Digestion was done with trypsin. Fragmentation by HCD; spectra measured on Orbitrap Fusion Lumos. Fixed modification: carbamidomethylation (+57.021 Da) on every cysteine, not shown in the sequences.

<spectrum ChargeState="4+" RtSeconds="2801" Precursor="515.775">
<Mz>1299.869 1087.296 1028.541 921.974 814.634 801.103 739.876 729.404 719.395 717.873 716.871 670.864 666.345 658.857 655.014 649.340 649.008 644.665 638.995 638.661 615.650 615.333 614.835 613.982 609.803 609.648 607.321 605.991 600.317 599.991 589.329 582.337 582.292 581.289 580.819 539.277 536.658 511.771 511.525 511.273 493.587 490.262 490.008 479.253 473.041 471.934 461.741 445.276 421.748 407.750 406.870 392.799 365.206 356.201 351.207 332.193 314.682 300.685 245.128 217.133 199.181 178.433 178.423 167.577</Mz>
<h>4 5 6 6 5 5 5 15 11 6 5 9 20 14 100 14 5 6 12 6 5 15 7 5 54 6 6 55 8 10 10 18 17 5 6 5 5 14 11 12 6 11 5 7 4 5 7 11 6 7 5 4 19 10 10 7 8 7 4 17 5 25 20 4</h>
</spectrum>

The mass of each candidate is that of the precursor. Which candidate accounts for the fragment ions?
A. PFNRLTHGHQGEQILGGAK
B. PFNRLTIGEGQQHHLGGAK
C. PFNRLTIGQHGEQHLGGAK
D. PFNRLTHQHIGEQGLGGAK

B: PFNRLTIGEGQQHHLGGAK. Matched b and y ions: 13 for A, 23 for B, 20 for C and 13 for D.

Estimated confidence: 99%
Ion assignments: 332.193: y(4); 445.276: y(5); 582.337: y(6); 719.395: y(7); 581.289: y(11)^2; 609.803: y(12)^2; 406.870: y(12)^3; 666.345: y(13)^2; 716.871: y(14)^2; 605.991: y(17)^3; 655.014: y(18)^3; 245.128: b(2); 314.682: b(5)^2; 729.404: b(6); 365.206: b(6)^2; 421.748: b(7)^2; 1028.541: b(9); 607.321: b(11)^2; 739.876: b(13)^2; 493.587: b(13)^3; 539.277: b(14)^3; 921.974: b(17)^2; 638.661: b(18)^3; 356.201: b(6)-18^2; 217.133: a(2); 511.273: p-18^4; 511.525: p-18^4 13C; 511.771: p-18^4 13C2; 638.995: b(18)^3 13C